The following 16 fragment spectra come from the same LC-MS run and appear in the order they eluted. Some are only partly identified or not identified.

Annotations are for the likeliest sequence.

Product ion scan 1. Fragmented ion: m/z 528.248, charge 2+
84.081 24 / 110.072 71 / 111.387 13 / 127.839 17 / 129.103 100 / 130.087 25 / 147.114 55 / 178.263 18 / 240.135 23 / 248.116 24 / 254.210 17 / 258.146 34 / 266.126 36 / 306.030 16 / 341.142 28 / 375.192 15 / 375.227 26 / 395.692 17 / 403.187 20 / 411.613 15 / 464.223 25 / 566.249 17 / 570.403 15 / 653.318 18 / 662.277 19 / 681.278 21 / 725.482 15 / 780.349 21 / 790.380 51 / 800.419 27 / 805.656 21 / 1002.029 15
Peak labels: -
First choice: unknown

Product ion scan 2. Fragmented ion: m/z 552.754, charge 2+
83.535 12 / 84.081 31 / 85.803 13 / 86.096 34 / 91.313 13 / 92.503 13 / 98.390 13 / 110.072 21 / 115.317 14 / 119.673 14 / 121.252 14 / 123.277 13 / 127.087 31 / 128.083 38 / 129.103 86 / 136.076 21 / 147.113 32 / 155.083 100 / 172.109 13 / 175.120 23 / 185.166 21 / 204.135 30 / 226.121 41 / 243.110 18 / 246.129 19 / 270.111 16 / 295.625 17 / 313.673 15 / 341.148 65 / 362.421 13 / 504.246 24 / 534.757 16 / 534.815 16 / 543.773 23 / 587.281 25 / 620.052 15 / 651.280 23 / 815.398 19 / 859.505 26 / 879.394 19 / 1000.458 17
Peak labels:
b2: 155.083
y1-H2O: 129.103
b4: 341.148
b3: 226.121
immonium L/I: 86.096
y1: 147.113
immonium K-NH3: 84.081
a2: 127.087
y2: 204.135
y6-CH4SO: 587.281
y5: 504.246
y6: 651.280
y8-CH4SO: 815.398
y8: 879.394
First choice: [Delta:H(2)C(2)]-AGADIM[Oxidation]GENGK
How sure: 90%
Alternative assignments: none found

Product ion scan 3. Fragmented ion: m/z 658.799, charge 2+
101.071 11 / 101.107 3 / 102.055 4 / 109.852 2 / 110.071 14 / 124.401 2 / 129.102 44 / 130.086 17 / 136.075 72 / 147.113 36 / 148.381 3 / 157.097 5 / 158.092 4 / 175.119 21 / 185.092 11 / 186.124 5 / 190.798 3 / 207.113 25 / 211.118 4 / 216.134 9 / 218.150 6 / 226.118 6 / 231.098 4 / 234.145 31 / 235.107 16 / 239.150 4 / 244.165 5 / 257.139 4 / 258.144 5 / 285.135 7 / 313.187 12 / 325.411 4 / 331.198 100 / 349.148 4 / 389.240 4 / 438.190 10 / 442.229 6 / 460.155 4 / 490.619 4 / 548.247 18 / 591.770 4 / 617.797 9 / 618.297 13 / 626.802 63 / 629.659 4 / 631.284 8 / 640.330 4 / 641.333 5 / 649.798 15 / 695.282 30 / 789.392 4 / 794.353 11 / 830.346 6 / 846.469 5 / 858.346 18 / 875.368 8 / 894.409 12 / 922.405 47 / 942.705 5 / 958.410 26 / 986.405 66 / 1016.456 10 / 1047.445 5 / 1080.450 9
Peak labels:
y3: 331.198
immonium Y: 136.075
b7: 986.405
precursor-CH4SO²⁺: 626.802
b7-CH4SO: 922.405
y1-H2O: 129.102
y1: 147.113
y2: 234.145
b5: 695.282
a7: 958.410
b6: 858.346
b4: 548.247
y1-NH3: 130.086
precursor-H2O²⁺: 649.798
y3-H2O: 313.187
internal PS: 185.092
immonium Q: 101.071
y2-H2O: 216.134
b5-CH4SO: 631.284
a6: 830.346
y4-NH3: 442.229
internal QP: 226.118
y8: 1047.445
internal PS-CO: 157.097
immonium K: 101.107
First choice: [Acetyl]-ARYDM[Oxidation]YQPSK
How sure: 80%
Alternative assignments: none found

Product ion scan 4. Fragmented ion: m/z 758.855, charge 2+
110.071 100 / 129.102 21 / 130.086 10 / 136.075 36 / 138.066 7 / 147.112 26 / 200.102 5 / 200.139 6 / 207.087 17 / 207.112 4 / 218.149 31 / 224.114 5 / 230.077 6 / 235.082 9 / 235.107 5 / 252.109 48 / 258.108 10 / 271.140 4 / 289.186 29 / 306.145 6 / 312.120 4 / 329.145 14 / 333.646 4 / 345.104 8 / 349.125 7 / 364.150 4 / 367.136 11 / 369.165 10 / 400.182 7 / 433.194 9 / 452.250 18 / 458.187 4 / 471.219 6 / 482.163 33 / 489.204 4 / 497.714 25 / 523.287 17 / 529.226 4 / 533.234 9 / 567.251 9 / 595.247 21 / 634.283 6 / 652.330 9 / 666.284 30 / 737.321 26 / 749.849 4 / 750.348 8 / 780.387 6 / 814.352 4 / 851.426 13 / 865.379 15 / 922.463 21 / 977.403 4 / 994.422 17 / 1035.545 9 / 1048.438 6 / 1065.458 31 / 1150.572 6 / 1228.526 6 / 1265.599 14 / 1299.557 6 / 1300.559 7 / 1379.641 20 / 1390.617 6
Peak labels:
immonium H: 110.071
b2: 252.109
immonium Y: 136.075
b4: 482.163
b10: 1065.458
y2: 218.149
b6: 666.284
y3: 289.186
y1: 147.112
b7: 737.321
b9²⁺: 497.714
y1-H2O: 129.102
y9: 922.463
b5: 595.247
y13: 1379.641
y4: 452.250
b9: 994.422
y5: 523.287
b8: 865.379
y12: 1265.599
internal AQE: 329.145
y8: 851.426
b3: 367.136
y1-NH3: 130.086
internal QE: 258.108
b7²⁺: 369.165
b8²⁺: 433.194
a5: 567.251
y6: 652.330
b2-NH3: 235.082
y10: 1035.545
b10²⁺: 533.234
precursor-NH3²⁺: 750.348
internal NDD: 345.104
internal AAQE: 400.182
b12 13C: 1300.559
b3-H2O: 349.125
b10-NH3: 1048.438
y11: 1150.572
internal ND: 230.077
y7: 780.387
y2-H2O: 200.139
internal AYA: 306.145
b12: 1299.557
b11: 1228.526
internal AY: 235.107
a2: 224.114
internal AQ: 200.102
precursor-H2O²⁺: 749.849
b9-NH3²⁺: 489.204
internal AY-CO: 207.112
internal NDDI: 458.187
internal EAY: 364.150
b9-NH3: 977.403
internal AAQ: 271.140
First choice: HNDDIAAQEAYAAK
How sure: 75%
Alternative assignments: none found

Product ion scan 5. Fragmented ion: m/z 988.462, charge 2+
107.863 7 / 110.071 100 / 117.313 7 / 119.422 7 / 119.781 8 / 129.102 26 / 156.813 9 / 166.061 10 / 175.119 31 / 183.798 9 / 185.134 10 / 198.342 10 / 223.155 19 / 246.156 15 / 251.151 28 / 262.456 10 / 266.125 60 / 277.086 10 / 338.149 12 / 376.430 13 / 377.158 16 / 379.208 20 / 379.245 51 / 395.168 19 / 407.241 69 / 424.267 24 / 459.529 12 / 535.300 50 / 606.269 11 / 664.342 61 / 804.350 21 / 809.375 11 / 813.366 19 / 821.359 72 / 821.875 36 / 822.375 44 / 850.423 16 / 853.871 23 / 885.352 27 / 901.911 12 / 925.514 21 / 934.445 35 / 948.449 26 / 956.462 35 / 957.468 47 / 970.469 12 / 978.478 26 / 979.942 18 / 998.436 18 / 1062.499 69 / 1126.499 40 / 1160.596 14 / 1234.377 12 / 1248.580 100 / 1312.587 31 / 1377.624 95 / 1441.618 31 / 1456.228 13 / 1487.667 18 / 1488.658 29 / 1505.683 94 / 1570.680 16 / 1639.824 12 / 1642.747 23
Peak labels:
immonium H: 110.071
y10-CH4SO: 1248.580
y11-CH4SO: 1377.624
y12-CH4SO: 1505.683
y7-CH4SO: 821.359
y9-CH4SO: 1062.499
b4: 407.241
b6: 664.342
a4: 379.245
b5: 535.300
y13-CH4SO²⁺ 13C: 822.375
y9: 1126.499
y13-CH4SO²⁺: 821.875
precursor-CH4SO²⁺: 956.462
y8-CH4SO: 934.445
y11: 1441.618
y10: 1312.587
y1: 175.119
y7: 885.352
b8: 978.478
a2: 129.102
y13-CH4SO: 1642.747
y13²⁺: 853.871
internal IHQ: 379.208
internal HQE: 395.168
y8: 998.436
precursor-NH3²⁺: 979.942
internal HQE-H2O: 377.158
b7: 850.423
b10-H2O: 1160.596
y14-NH3²⁺: 901.911
y2: 338.149
y5-CH4SO: 606.269
First choice: GVIHQEWQLSQNAM[Oxidation]M[Dioxidation]R
How sure: 90%
Alternative assignments: none found

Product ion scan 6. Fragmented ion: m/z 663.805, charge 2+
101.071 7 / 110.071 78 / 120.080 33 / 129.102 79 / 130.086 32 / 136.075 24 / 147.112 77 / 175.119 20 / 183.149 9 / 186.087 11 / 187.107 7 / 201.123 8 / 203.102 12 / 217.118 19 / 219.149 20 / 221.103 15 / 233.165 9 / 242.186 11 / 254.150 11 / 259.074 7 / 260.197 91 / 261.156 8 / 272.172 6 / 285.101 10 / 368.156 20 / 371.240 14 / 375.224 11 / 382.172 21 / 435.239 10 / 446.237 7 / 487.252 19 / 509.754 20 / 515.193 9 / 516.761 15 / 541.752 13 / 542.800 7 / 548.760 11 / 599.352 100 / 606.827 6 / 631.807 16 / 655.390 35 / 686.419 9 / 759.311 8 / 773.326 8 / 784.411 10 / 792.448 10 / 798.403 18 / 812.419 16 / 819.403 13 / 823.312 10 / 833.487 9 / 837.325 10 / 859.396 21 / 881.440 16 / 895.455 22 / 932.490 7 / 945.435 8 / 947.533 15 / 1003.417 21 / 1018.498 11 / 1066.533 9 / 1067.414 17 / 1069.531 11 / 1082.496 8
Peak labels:
y2: 260.197
y1-H2O: 129.102
immonium H: 110.071
y1: 147.112
immonium F: 120.080
y1-NH3: 130.086
b8-CH4SO: 1003.417
b3: 382.172
y8-CH4SO²⁺: 509.754
a2: 217.118
y6: 798.403
b8: 1067.414
precursor-CH4SO²⁺: 631.807
y7-CH4SO: 881.440
y8²⁺: 541.752
y8-CH4SO: 1018.498
y2-H2O: 242.186
y3: 375.224
y8: 1082.496
y7: 945.435
First choice: TE[Methyl]HM[Oxidation]FFEDLK
How sure: 85%
Alternative assignments: none found

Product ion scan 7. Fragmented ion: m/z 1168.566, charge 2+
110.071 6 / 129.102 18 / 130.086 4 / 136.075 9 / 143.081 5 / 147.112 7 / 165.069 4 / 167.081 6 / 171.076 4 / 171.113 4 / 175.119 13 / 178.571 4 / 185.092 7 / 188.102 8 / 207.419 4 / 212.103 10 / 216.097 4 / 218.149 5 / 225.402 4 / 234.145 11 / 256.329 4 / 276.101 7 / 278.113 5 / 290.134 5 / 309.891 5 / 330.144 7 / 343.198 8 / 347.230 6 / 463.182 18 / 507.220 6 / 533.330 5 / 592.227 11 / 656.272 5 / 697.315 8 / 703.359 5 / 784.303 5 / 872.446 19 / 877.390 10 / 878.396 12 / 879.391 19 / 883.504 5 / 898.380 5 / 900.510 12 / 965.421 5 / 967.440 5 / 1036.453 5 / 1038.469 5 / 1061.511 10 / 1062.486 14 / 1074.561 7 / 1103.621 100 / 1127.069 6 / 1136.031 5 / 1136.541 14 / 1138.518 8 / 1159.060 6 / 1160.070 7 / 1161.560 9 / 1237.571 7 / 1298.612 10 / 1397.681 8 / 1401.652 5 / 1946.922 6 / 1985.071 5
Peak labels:
y8: 1062.486
y1: 175.119
y10: 1298.612
b2-CH4SO: 212.103
immonium Y: 136.075
y9: 1161.560
y5: 697.315
y11: 1397.681
b2: 276.101
precursor-H2O²⁺: 1159.060
immonium H: 110.071
y16: 1946.922
First choice: M[Oxidation]QIGESYIVHVHLDEETYR as its M+1 isotope
How sure: 90%
Alternative assignments: none found

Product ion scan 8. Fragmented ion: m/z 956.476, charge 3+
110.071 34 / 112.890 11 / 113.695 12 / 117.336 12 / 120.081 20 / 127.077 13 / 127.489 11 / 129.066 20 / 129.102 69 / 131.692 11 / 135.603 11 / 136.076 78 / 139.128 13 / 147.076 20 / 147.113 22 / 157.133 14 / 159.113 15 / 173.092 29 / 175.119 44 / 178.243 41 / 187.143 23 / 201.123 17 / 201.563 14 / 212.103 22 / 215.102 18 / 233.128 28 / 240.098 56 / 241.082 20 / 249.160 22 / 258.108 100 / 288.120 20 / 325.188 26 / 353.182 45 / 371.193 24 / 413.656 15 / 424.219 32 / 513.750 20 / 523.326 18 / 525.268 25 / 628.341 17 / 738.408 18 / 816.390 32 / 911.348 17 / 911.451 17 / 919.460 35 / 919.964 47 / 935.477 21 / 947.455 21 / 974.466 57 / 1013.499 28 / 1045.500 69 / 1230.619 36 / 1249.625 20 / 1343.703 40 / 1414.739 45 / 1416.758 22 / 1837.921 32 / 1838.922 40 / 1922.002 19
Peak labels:
b2: 258.108
immonium Y: 136.076
y10: 1045.500
y9: 974.466
b2-H2O: 240.098
y16²⁺ 13C: 919.964
b3-H2O: 353.182
y13: 1414.739
y1: 175.119
y12: 1343.703
y16 13C: 1838.922
y11: 1230.619
y16²⁺: 919.460
y7: 816.390
b4-H2O: 424.219
y16: 1837.921
internal AT: 173.092
y18²⁺: 1013.499
b5-H2O: 525.268
b3: 371.193
internal AG: 129.066
b2-NH3: 241.082
internal TAD: 288.120
First choice: EQIATADITSPYYALK[Carbamidomethyl]AGTQSPSQNR
How sure: 40%
Alternative assignments: none found

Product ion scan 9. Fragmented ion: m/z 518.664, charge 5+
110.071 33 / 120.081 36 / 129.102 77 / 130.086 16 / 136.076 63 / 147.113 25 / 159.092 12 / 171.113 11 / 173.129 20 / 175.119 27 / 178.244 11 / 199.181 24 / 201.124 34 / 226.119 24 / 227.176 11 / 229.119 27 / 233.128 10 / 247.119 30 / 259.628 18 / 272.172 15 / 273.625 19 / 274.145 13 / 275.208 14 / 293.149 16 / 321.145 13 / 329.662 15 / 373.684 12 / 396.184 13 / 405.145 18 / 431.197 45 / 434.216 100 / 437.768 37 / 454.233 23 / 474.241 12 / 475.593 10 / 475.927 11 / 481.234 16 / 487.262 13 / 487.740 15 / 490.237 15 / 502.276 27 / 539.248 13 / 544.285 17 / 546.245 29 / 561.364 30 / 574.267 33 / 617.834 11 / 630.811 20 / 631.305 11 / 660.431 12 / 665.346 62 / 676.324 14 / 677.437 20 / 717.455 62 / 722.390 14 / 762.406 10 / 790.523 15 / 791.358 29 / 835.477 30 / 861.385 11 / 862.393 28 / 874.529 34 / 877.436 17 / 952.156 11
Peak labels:
b11²⁺: 665.346
b7²⁺: 431.197
immonium H: 110.071
y10²⁺: 574.267
y6: 791.358
b4: 546.245
y7: 862.393
y1: 175.119
y11²⁺: 630.811
b4²⁺: 273.625
b9²⁺: 544.285
y8²⁺: 481.234
b8²⁺: 487.740
y5-H2O²⁺: 329.662
y5: 676.324
y6²⁺: 396.184
y4²⁺: 274.145
b6²⁺: 373.684
b7: 861.385
First choice: HE[Methyl]QHVTDLINKLADVADEEKDR
How sure: 85%
Alternative assignments: none found

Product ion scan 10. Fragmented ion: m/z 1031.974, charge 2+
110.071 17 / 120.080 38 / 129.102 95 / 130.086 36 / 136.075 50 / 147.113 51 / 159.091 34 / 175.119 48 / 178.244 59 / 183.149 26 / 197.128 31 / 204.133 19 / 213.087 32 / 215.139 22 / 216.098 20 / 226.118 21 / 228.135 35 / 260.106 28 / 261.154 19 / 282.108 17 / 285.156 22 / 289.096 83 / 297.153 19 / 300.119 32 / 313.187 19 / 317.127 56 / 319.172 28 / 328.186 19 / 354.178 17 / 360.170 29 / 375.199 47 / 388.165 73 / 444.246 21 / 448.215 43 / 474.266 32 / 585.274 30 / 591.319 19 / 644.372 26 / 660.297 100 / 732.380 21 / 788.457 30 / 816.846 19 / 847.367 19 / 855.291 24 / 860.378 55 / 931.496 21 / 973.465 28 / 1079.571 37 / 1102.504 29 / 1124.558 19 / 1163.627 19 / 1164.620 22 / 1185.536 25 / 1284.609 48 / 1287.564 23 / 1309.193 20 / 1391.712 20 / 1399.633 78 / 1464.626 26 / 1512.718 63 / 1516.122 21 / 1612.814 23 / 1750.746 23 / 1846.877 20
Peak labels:
y6: 660.297
internal C[Carbamidomethyl]GA: 289.096
y13-CH4SO: 1399.633
b4: 388.165
y14-CH4SO: 1512.718
b3: 317.127
y8: 860.378
y1: 175.119
y12-CH4SO: 1284.609
y4: 448.215
internal GAV: 228.135
y10: 1102.504
a4: 360.170
y3: 319.172
y9: 973.465
b2: 260.106
y11-CH4SO: 1185.536
internal VLD: 328.186
First choice: VC[Carbamidomethyl]GAVLDVM[Oxidation]ELGE[Methyl]PDESGR
How sure: 85%
Alternative assignments: none found

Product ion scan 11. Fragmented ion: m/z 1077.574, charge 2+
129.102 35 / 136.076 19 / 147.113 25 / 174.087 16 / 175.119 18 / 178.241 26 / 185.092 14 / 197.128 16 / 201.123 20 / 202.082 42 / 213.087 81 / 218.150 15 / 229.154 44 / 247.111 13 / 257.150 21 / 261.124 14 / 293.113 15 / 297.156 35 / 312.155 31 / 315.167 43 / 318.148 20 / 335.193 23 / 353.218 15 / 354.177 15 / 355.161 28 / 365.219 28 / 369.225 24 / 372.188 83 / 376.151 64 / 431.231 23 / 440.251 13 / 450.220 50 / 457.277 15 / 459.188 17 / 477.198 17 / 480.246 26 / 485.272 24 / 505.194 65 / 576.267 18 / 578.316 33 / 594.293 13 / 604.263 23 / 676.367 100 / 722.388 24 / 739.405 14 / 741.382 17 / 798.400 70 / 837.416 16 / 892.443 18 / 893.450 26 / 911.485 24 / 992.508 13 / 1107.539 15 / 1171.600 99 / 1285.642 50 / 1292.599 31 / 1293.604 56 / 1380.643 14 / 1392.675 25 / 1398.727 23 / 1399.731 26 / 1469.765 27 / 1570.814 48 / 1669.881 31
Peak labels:
y10: 1171.600
b4: 372.188
y7: 798.400
y4: 450.220
y11: 1285.642
y14: 1570.814
b3: 315.167
b2: 202.082
y1-H2O: 129.102
b3-H2O: 297.156
y5: 578.316
y15: 1669.881
b4-NH3: 355.161
y13: 1469.765
y12 13C: 1399.731
y1: 147.113
internal PYIGYK: 722.388
y8: 911.485
b5: 485.272
y12: 1398.727
internal PYIG: 431.231
y3: 335.193
internal SI: 201.123
immonium Y: 136.076
y6: 741.382
a2: 174.087
b4-H2O: 354.177
a5: 457.277
internal PY: 261.124
b8-NH3: 739.405
internal PYIGY: 594.293
First choice: NSIGIVTALNPYIGYKN[Deamidated]STK
How sure: 99%
Alternative assignments: none found

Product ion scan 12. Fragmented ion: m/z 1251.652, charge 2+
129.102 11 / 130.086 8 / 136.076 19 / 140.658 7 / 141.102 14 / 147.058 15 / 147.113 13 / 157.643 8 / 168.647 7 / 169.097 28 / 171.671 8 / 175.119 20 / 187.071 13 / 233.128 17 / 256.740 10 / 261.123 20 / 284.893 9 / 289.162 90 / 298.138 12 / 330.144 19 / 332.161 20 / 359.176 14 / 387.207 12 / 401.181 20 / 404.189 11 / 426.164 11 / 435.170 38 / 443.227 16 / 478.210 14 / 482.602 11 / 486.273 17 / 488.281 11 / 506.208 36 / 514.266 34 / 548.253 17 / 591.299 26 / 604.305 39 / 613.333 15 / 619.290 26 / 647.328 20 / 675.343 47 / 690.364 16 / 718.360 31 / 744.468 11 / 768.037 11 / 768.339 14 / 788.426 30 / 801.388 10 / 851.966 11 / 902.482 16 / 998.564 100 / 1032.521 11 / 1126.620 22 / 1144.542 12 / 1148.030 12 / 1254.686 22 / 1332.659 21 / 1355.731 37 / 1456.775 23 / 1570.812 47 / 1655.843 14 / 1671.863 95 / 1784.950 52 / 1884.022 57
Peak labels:
y9: 998.564
y15: 1671.863
y2: 289.162
y17: 1884.022
y16: 1784.950
y6: 675.343
y14: 1570.812
y5: 604.305
internal PYC[Propionamide]: 435.170
y12: 1355.731
b4: 506.208
b6: 718.360
y7: 788.426
b2: 169.097
a5: 591.299
b5: 619.290
y13: 1456.775
y11: 1254.686
y10: 1126.620
y1: 175.119
internal PY: 261.123
b3: 332.161
immonium Y: 136.076
internal PYC[Propionamide]I: 548.253
internal PY-CO: 233.128
a6: 690.364
a4: 478.210
a2: 141.102
internal C[Propionamide]IV: 387.207
y3: 404.189
First choice: APYC[Propionamide]IVITNTTQQPILASLDNR
How sure: 75%
Alternative assignments: none found

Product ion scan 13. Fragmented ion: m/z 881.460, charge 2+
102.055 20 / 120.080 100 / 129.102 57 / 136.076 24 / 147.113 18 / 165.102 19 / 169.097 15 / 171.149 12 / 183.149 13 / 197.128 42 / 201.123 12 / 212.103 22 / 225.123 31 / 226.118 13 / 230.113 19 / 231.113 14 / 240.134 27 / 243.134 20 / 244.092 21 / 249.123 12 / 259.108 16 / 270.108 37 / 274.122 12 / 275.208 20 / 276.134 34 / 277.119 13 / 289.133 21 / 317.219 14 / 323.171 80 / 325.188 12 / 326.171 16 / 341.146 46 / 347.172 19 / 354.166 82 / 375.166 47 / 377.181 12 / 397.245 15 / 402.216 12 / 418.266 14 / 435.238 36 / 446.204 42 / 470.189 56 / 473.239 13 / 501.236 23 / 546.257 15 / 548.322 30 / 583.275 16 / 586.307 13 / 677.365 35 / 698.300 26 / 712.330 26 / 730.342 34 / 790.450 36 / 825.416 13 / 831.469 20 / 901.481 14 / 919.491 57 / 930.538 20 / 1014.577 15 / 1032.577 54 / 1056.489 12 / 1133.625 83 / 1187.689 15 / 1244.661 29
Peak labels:
immonium F: 120.080
y9: 1133.625
b3: 354.166
y1-H2O: 129.102
y7: 919.491
y8: 1032.577
a2: 197.128
y3: 435.238
y6: 790.450
y5: 677.365
b6: 730.342
internal FQ: 276.134
b2: 225.123
y4: 548.322
y10-NH3: 1244.661
b6-H2O: 712.330
b4: 501.236
internal QT-H2O: 212.103
internal C[Carbamidomethyl]K: 289.133
y2: 275.208
immonium E: 102.055
internal IE: 243.134
internal QT: 230.113
y1: 147.113
internal EF-H2O: 259.108
a3: 326.171
y7-H2O: 901.481
a4: 473.239
b7-H2O: 825.416
internal EF: 277.119
internal LC[Carbamidomethyl]: 274.122
internal EF-CO: 249.123
internal FQT: 377.181
internal LC[Carbamidomethyl]K: 402.216
First choice: [Glu->pyro-Glu]-EIEFQTLEIELC[Carbamidomethyl]KK
How sure: 65%
Alternative assignments: none found

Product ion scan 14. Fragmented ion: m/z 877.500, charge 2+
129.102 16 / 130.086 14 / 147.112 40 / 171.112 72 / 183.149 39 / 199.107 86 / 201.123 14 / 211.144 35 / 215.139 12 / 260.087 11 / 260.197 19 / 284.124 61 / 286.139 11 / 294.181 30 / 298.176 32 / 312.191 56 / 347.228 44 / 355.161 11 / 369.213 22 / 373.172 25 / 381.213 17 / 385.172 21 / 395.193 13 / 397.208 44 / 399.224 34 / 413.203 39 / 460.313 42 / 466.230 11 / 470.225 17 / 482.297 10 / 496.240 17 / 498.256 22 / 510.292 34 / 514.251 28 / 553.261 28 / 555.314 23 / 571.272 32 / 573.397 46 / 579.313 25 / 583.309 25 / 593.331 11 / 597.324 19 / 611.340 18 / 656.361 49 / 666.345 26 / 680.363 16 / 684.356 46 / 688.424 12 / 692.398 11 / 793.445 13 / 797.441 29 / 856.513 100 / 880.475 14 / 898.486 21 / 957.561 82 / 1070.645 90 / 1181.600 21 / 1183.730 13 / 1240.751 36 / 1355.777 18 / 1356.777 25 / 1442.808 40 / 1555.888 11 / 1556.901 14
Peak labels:
y8: 856.513
y10: 1070.645
b2: 199.107
y9: 957.561
a2: 171.112
internal PAD: 284.124
b3: 312.191
a7: 656.361
b7: 684.356
y5: 573.397
internal PADI: 397.208
y3: 347.228
y4: 460.313
y14: 1442.808
y1: 147.112
internal PLSD: 413.203
internal PL-CO: 183.149
y12: 1240.751
internal PL: 211.144
b4: 399.224
internal PADIL: 510.292
internal PLS: 298.176
b6: 571.272
b3-H2O: 294.181
b8: 797.441
b5: 514.251
b6-H2O: 553.261
b7-H2O: 666.345
internal PLSDGI: 583.309
y13 13C: 1356.777
internal LSDG: 373.172
b12: 1181.600
b9: 898.486
internal TPAD: 385.172
y2: 260.197
internal PADILS: 597.324
y13: 1355.777
b5-H2O: 496.240
b4-H2O: 381.213
internal PLSDG: 470.225
y1-H2O: 129.102
b9-H2O: 880.475
y15 13C: 1556.901
internal LS: 201.123
y1-NH3: 130.086
y11: 1183.730
internal IT: 215.139
y6: 688.424
internal SDG: 260.087
y15: 1555.888
internal DGI: 286.139
First choice: TPLSDGIITPADILSIK
How sure: 99%
Alternative assignments: none found

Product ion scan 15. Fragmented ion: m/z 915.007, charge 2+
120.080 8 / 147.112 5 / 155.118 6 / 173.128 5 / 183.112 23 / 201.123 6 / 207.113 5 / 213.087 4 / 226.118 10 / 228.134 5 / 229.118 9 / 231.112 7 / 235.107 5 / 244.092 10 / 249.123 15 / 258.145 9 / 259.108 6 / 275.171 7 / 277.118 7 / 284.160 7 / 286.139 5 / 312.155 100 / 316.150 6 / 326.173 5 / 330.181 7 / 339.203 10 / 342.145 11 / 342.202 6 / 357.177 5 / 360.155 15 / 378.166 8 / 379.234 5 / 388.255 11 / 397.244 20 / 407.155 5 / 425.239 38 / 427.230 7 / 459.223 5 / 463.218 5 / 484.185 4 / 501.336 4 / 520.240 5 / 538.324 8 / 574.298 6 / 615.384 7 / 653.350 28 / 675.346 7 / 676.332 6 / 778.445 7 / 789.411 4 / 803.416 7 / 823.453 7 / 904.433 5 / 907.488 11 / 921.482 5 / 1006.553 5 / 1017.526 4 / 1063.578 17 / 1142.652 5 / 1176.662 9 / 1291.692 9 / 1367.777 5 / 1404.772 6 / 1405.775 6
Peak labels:
b3: 312.155
b4: 425.239
b6: 653.350
b2: 183.112
a4: 397.244
y9: 1063.578
y3: 388.255
y7: 907.488
internal LD: 229.118
y2-NH3: 258.145
y10: 1176.662
y11: 1291.692
b5: 538.324
y2: 275.171
a3: 284.160
y5: 615.384
b8: 823.453
y6: 778.445
y12 13C: 1405.775
y12: 1404.772
internal ILD: 342.202
a2: 155.118
internal LD-CO: 201.123
internal NI: 228.134
y8: 1006.553
internal EYNI: 520.240
internal DLG: 286.139
y1: 147.112
internal EYN: 407.155
y4: 501.336
First choice: [Delta:H(2)C(2)]-VGEILDLGVEYNIIQK
How sure: 90%
Alternative assignments: none found

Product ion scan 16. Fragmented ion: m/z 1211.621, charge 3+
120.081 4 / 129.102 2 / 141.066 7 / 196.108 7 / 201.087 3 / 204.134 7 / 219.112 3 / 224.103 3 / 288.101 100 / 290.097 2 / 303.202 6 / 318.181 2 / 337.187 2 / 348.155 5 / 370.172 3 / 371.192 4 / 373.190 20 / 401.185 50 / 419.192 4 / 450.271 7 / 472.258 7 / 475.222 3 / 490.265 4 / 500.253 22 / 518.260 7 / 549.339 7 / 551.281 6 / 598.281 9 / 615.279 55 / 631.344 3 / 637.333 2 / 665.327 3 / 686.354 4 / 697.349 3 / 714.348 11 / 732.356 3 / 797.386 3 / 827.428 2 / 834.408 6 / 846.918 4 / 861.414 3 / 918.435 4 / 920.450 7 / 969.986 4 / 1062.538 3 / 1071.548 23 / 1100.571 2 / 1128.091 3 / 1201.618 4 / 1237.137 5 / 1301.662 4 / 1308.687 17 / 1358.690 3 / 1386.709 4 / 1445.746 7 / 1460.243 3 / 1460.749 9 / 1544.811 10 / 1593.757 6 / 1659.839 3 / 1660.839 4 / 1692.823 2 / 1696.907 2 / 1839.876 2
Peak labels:
b3: 288.101
b6: 615.279
b4: 401.185
y19²⁺: 1071.548
b5: 500.253
a4: 373.190
y11: 1308.687
b7: 714.348
y13: 1544.811
internal PGSQID: 598.281
y26²⁺ 13C: 1460.749
y2: 204.134
y12: 1445.746
y5: 549.339
y4: 450.271
a5: 472.258
b2: 141.066
b6-CH4SO: 551.281
y3: 303.202
internal EAF: 348.155
y22²⁺: 1237.137
y23²⁺: 1301.662
b9: 918.435
internal DVFG: 419.192
y14 13C: 1660.839
immonium F: 120.081
y25²⁺: 1386.709
internal GIEA: 371.192
a7: 686.354
y21²⁺: 1201.618
internal PGSQ: 370.172
y26²⁺: 1460.243
y20²⁺: 1128.091
internal AF: 219.112
y14: 1659.839
internal EA: 201.087
y19-H2O²⁺: 1062.538
b8: 861.414
b3-CH4SO: 224.103
internal M[Oxidation]IVD: 475.222
y7: 827.428
b4-CH4SO: 337.187
internal FGI: 318.181
y1-H2O: 129.102
First choice: [Delta:H(2)C(2)]-GGM[Oxidation]IVDVFGIEAFLPGSQIDVHPIRDYDVFVGK
How sure: 90%
Alternative assignments: none found

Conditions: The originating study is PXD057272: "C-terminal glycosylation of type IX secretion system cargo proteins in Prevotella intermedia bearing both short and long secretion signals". The sample derives from Prevotella intermedia ATCC 25611 = DSM 20706. Recorded for this sample: strain: ATCC 25611; medium: brain-heart infusion and tryptic soy broth with hemin, vitamin K and cysteine; time: 24 h growth. Protease: trypsin. Spectrometer: Orbitrap Fusion Lumos.